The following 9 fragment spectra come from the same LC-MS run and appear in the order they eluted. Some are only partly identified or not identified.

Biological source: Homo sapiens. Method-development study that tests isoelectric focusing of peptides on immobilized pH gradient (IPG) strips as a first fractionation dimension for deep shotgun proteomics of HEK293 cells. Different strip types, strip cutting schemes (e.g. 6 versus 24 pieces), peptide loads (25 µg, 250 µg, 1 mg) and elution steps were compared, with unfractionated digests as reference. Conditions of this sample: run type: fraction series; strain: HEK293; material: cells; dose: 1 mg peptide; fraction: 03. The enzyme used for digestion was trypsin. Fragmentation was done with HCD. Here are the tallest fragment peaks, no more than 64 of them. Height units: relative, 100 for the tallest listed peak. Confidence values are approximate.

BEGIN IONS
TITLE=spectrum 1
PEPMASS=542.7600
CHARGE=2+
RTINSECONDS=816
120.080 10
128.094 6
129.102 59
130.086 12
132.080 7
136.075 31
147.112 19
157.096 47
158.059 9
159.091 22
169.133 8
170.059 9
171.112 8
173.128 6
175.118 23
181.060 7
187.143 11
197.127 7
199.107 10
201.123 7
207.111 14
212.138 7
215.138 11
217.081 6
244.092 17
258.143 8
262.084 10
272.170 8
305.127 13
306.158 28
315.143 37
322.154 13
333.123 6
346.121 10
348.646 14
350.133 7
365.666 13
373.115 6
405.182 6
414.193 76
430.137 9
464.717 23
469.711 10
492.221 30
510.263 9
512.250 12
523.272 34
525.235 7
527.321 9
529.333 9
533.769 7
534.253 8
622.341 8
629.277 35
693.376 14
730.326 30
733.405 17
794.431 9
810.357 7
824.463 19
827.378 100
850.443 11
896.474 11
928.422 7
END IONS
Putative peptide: [Carbamyl]-LTPTHGEMR
Estimated confidence: very strong
Peak assignments: 175.118: y1 | 306.158: y2 | 492.221: y4 | 629.277: y5 | 315.143: y5^2+ | 730.326: y6 | 365.666: y6^2+ | 827.378: y7 | 414.193: y7^2+ | 928.422: y8 | 464.717: y8^2+ | 157.096: b1 | 258.143: b2 | 810.357: y7-NH3 | 129.102: a1 | 534.253: parent-NH3^2+ | 171.112: int TP-CO | 199.107: int TP

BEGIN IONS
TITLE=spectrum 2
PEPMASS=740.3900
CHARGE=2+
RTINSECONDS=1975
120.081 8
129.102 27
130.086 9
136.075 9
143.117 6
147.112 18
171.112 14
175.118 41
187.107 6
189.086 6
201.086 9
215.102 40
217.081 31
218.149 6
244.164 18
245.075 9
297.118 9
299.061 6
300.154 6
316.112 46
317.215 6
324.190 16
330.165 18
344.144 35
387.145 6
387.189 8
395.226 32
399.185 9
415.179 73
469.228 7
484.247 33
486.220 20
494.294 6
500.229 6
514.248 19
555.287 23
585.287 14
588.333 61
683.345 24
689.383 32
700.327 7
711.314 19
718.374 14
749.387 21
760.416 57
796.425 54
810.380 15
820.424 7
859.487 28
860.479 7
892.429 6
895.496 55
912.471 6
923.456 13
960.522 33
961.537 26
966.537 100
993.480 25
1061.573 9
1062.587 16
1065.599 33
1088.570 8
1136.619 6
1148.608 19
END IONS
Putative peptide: VDEAVAVLQAHQ[Deamidated]AK
Estimated confidence: very strong
Peak assignments: 147.112: y1 | 218.149: y2 | 484.247: y4 | 555.287: y5 | 683.345: y6 | 796.425: y7 | 895.496: y8 | 966.537: y9 | 1065.599: y10 | 215.102: b2 | 344.144: b3 | 415.179: b4 | 514.248: b5 | 585.287: b6 | 129.102: y1-H2O | 130.086: y1-NH3 | 330.165: y3-NH3 | 187.107: a2 | 143.117: int AV-CO | 171.112: int AV | 201.086: int EA | 217.081: int DE-CO | 245.075: int DE | 300.154: int EAV | 316.112: int DEA

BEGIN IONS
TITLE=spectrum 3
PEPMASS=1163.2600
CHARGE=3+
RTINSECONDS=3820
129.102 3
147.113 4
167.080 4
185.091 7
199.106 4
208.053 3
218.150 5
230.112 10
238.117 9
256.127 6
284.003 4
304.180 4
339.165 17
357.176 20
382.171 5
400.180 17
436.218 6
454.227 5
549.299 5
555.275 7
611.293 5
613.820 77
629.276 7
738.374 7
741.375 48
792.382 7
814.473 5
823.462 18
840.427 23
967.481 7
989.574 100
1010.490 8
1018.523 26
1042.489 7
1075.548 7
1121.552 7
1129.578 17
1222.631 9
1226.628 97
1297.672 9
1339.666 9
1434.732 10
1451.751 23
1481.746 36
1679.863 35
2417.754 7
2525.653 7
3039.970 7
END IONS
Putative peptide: TQPSSQPLQSGQVLPSATPTPSAPPTSQQELQAK picked at isotope +1
Estimated confidence: strong
Peak assignments: 147.113: y1 | 218.150: y2 | 1129.578: y10 | 1226.628: y11 | 613.820: y11^2+ | 1297.672: y12 | 1481.746: y14 | 741.375: y14^2+ | 1679.863: y16 | 840.427: y16^2+ | 1018.523: y20^2+ | 230.112: b2 | 967.481: b9 | 1451.751: b14 | 129.102: y1-H2O | 1434.732: b14-NH3 | 167.080: int PS-H2O | 185.091: int PS | 199.106: int TP | 238.117: int PSA-H2O | 256.127: int PSA | 357.176: int PSAT | 400.180: int QPSS | 454.227: int PSATP | 555.275: int PSATPT

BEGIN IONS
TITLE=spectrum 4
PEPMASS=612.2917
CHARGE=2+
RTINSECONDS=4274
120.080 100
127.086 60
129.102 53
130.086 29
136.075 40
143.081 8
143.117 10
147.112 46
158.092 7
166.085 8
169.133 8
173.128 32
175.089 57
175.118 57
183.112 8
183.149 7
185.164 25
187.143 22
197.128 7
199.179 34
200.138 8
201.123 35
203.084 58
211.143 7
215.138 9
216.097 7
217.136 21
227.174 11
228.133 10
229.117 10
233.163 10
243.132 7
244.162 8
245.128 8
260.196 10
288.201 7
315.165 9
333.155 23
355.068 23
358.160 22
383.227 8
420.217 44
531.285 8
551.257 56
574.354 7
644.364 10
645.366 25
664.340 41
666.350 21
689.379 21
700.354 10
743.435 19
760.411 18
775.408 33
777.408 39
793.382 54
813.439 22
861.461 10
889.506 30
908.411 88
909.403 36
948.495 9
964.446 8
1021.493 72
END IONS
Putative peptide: AMLDQ[Deamidated]LMGTSR
Estimated confidence: very strong
Peak assignments: 175.118: y1 | 420.217: y4 | 551.257: y5 | 664.340: y6 | 793.382: y7 | 908.411: y8 | 1021.493: y9 | 203.084: b2 | 158.092: y1-NH3 | 175.089: a2 | 358.160: int LDQ[Deamidated]
Probable co-eluting peptide: TTTVNIGSISTADGSALVK, 3+, precursor 612.33. Ions: 147.112: y1 | 574.354: y6 | 689.379: y7 | 760.411: y8 | 861.461: y9 | 948.495: y10

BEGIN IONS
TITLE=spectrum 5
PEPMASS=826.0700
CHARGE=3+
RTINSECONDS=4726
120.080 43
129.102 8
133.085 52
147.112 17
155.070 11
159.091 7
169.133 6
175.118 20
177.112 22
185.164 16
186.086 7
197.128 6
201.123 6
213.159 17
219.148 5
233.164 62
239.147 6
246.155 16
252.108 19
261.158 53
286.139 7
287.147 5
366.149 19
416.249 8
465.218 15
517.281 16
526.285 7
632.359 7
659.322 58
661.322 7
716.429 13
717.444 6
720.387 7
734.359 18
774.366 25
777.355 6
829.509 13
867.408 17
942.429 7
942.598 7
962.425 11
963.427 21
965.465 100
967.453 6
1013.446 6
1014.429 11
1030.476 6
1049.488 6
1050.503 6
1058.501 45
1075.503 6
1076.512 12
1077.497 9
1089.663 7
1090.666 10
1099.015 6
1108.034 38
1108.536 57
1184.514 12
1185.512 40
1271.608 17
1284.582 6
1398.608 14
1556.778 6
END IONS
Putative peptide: LFVGEPVWTAYNRPADHFEAR picked at isotope +1
Estimated confidence: strong
Peak assignments: 175.118: y1 | 246.155: y2 | 659.322: y5 | 942.429: y8 | 774.366: y13^2+ | 867.408: y14^2+ | 965.465: y16^2+ | 1058.501: y18^2+ | 1108.034: y19^2+ | 261.158: b2 | 1049.488: y18-H2O^2+ | 1099.015: y19-H2O^2+ | 233.164: a2 | 169.133: int PV-CO | 197.128: int PV | 286.139: int VGE | 120.080: Imm-F | 159.091: Imm-W | 1108.536: y19^2+ M+1

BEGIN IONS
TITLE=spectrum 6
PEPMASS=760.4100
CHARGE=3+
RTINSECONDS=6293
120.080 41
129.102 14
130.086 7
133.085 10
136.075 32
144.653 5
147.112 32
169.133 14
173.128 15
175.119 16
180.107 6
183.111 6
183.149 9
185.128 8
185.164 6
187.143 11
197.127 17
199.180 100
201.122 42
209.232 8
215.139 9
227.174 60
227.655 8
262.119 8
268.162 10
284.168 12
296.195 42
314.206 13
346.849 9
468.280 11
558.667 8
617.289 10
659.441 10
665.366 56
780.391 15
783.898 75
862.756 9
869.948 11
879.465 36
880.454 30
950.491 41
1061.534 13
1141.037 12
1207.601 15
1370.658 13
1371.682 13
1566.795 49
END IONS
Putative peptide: LISLLTAPVYEQAVDGGPGLHK picked at isotope +1
Estimated confidence: strong
Peak assignments: 147.112: y1 | 284.168: y2 | 665.366: y7 | 780.391: y8 | 879.465: y9 | 950.491: y10 | 1207.601: y12 | 1370.658: y13 | 1566.795: y15 | 783.898: y15^2+ | 869.948: y17^2+ | 227.174: b2 | 314.206: b3 | 129.102: y1-H2O | 130.086: y1-NH3 | 1061.534: y11-NH3 | 296.195: b3-H2O | 199.180: a2 | 169.133: int PV-CO | 173.128: int IS-CO | 183.111: int IS-H2O | 187.143: int LT-CO | 197.127: int PV | 201.122: int IS | 215.139: int LT | 268.162: int APV | 617.289: int PVYEQ | 136.075: Imm-Y

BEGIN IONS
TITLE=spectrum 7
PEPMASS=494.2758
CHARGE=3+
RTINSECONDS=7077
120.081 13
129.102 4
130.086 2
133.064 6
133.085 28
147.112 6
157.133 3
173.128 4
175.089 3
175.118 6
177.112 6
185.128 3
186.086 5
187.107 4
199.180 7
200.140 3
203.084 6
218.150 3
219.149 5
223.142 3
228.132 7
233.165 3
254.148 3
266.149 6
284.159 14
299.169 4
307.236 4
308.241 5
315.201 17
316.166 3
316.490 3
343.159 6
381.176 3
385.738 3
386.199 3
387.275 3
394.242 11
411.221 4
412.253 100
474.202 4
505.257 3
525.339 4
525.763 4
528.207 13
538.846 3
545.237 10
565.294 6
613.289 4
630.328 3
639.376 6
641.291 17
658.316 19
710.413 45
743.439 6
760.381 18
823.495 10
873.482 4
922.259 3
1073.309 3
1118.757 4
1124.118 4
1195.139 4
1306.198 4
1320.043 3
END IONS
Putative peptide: MALDNLLANLPPAK
Estimated confidence: very strong
Peak assignments: 147.112: y1 | 218.150: y2 | 315.201: y3 | 412.253: y4 | 525.339: y5 | 639.376: y6 | 710.413: y7 | 823.495: y8 | 203.084: b2 | 316.166: b3 | 545.237: b5 | 658.316: b6 | 129.102: y1-H2O | 130.086: y1-NH3 | 200.140: y2-H2O | 394.242: y4-H2O | 528.207: b5-NH3 | 641.291: b6-NH3 | 175.089: a2 | 630.328: a6 | 157.133: int AL-CO | 185.128: int AL | 186.086: int AN | 228.132: int NL | 266.149: int PPA | 299.169: int LAN | 343.159: int LDN

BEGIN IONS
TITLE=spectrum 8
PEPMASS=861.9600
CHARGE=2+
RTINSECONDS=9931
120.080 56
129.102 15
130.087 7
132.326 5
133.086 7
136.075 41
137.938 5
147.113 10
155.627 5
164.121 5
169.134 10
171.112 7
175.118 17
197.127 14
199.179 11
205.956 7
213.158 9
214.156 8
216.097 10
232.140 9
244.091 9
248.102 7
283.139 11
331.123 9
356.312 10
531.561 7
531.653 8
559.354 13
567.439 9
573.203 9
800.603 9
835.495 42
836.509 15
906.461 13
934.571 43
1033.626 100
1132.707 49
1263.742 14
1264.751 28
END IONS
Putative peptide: TNDQMVVVYLASLIR picked at isotope +1
Estimated confidence: strong
Peak assignments: 175.118: y1 | 559.354: y5 | 835.495: y7 | 934.571: y8 | 1033.626: y9 | 1132.707: y10 | 1263.742: y11 | 216.097: b2 | 331.123: b3 | 573.203: b5-NH3 | 244.091: int DQ | 136.075: Imm-Y | 1264.751: y11 M+1

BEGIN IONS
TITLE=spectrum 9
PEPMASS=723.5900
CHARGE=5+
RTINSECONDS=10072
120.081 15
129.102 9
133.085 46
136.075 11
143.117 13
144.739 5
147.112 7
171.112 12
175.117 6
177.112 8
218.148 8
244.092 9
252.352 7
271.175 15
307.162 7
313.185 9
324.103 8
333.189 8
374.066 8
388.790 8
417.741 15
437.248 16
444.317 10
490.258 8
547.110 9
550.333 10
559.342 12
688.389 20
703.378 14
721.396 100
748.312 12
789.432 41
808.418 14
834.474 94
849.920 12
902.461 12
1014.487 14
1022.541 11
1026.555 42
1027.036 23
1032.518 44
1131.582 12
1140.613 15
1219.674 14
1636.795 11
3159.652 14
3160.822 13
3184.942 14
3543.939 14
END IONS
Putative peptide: HVTVIGGGLMGAGIAQVAAATGHTVVLVDQTEDILAK picked at isotope +1
Estimated confidence: moderate
Alternative assignments: HVTVIGGGLMGAGIAQ[Deamidated]VAAATGHTVVLVDQTEDILAK - very weak
Peak assignments under the best match: 147.112: y1 | 218.148: y2 | 444.317: y4 | 559.342: y5 | 688.389: y6 | 789.432: y7 | 1032.518: y9 | 1131.582: y10 | 1026.555: y20^2+ | 437.248: b4 | 550.333: b5 | 721.396: b8 | 834.474: b9 | 417.741: b9^2+ | 1022.541: b11 | 129.102: y1-H2O | 3159.652: y33-NH3 | 703.378: b8-H2O | 1027.036: b23-NH3^2+ | 143.117: int IG-CO | 171.112: int IG | 244.092: int DQ | 313.185: int IAQ